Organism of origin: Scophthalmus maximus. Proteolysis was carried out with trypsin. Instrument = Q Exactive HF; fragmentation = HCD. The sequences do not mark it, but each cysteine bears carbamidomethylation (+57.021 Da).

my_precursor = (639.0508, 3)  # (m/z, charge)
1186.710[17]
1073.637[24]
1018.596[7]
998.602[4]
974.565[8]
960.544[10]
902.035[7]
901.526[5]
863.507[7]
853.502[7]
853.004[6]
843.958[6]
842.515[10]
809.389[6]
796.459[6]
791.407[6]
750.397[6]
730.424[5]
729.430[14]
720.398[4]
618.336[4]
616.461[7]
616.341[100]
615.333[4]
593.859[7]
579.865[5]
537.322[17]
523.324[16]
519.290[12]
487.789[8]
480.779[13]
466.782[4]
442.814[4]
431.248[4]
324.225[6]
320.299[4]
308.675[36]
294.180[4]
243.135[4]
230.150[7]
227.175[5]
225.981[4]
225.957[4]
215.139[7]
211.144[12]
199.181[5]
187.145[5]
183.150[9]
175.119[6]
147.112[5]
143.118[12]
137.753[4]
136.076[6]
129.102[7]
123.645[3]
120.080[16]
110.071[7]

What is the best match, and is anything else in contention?
#1 LPLLLTHEGVLLPGSTVR (high, 99%)

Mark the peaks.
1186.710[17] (b_11)
1073.637[24] (b_10)
1018.596[7] (unassigned)
998.602[4] (y_10)
974.565[8] (b_9)
960.544[10] (unassigned)
902.035[7] (y_17^2+ isotope)
901.526[5] (y_17^2+)
863.507[7] (unassigned)
853.502[7] (y_16^2+ isotope)
853.004[6] (y_16^2+)
843.958[6] (unassigned)
842.515[10] (y_8)
809.389[6] (unassigned)
796.459[6] (y_15^2+)
791.407[6] (unassigned)
750.397[6] (unassigned)
730.424[5] (unassigned)
729.430[14] (y_7)
720.398[4] (unassigned)
618.336[4] (unassigned)
616.461[7] (unassigned)
616.341[100] (y_6)
615.333[4] (unassigned)
593.859[7] (b_11^2+)
579.865[5] (unassigned)
537.322[17] (b_10^2+)
523.324[16] (unassigned)
519.290[12] (y_5)
487.789[8] (b_9^2+)
480.779[13] (unassigned)
466.782[4] (unassigned)
442.814[4] (unassigned)
431.248[4] (unassigned)
324.225[6] (b_3)
320.299[4] (unassigned)
308.675[36] (y_6^2+)
294.180[4] (unassigned)
243.135[4] (unassigned)
230.150[7] (unassigned)
227.175[5] (LL internal)
225.981[4] (unassigned)
225.957[4] (unassigned)
215.139[7] (LT internal)
211.144[12] (b_2)
199.181[5] (LL-CO internal)
187.145[5] (LT-CO internal)
183.150[9] (a_2)
175.119[6] (y_1)
147.112[5] (unassigned)
143.118[12] (unassigned)
137.753[4] (unassigned)
136.076[6] (unassigned)
129.102[7] (unassigned)
123.645[3] (unassigned)
120.080[16] (unassigned)
110.071[7] (H immonium)

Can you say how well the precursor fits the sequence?
Theoretical m/z 639.0507; mass error +0.2 ppm.

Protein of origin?
Lon proteolytic domain-containing protein (F2P81_007402, A0A6A4TE69), residues 186 to 203 (not unique: other genes encoding it, 1).